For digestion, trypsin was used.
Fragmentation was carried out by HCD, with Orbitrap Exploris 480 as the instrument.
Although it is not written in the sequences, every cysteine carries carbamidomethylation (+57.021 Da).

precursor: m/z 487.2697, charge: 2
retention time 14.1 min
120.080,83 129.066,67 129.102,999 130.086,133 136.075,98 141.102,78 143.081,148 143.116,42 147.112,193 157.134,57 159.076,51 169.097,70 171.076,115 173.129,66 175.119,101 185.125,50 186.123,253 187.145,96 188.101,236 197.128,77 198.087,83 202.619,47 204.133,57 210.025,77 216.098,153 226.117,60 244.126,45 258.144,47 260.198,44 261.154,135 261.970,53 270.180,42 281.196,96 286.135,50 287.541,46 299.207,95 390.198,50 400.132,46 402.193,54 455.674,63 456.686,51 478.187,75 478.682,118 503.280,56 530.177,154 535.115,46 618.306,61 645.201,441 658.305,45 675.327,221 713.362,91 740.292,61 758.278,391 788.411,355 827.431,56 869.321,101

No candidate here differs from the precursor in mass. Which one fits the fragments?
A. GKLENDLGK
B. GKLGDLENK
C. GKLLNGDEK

Final answer: B, GKLGDLENK. Counting the matched b and y ions gives 7 for A, 9 for B and 6 for C.

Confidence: 0.99
Interpreted peaks:
- 129.10: y1-H2O
- 130.09: y1-NH3
- 147.11: y1
- 169.10: b2-NH3
- 186.12: b2
- 244.13: y2-NH3
- 261.15: y2
- 281.20: b3-H2O
- 299.21: b3
- 390.20: y3
- 503.28: y4
- 618.31: y5
- 658.31: y6-NH3
- 675.33: y6
- 788.41: y7